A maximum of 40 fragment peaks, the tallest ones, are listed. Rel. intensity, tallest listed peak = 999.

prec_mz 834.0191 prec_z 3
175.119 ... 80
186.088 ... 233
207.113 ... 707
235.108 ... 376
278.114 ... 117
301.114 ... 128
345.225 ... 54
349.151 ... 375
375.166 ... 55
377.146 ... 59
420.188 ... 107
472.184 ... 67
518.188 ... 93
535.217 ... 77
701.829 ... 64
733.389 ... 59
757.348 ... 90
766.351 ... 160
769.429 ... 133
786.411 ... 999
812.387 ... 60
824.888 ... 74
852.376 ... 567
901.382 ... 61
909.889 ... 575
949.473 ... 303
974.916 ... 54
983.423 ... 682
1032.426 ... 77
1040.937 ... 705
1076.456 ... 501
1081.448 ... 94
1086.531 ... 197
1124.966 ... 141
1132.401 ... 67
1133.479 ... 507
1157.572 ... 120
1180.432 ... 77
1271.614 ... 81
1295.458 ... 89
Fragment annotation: {"175.12": "y1 +R", "345.23": "y3 +VA", "786.41": "y7", "949.47": "y8 +Y", "1086.53": "y9 +H", "1157.57": "y10 +A", "1271.61": "y11 +N", "701.83": "y12^2 +M", "766.35": "y13^2 +E", "852.38": "y15^2 +GD", "909.89": "y16^2 +D", "983.42": "y17^2 +F", "1040.94": "y18^2 +D", "1076.46": "y19^2 +A", "1133.48": "y20^2 +N", "235.11": "b2 +AY", "349.15": "b3 +N", "420.19": "b4 +A", "535.22": "b5 +D", "757.35": "y13-18^2", "901.38": "y16-17^2", "974.92": "y17-17^2", "1032.43": "y18-17^2", "1124.97": "y20-17^2", "518.19": "b5-17", "207.11": "a2", "186.09": "internal NA", "278.11": "internal YN", "301.11": "internal NAD"}
Peptide: AYNADFDGDEMNAHYPQSEVAR
Estimated probability: 99%
Also possible: none
Modifications: none; Formula: C106H150N30O39S; Source protein: DNA-directed RNA polymerase I subunit RPA1 (RpI1, P91875); Residues: 561-582; Observed mass: 2499.035 Da

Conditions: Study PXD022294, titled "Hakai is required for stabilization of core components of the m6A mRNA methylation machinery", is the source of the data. In terms of species, the sample is from Drosophila melanogaster. Recorded for this sample: strain: S2R+; material: cells; genotype: control knockdown (lacZ dsRNA). Protein cleavage by trypsin. Measured on Q Exactive Plus (HCD).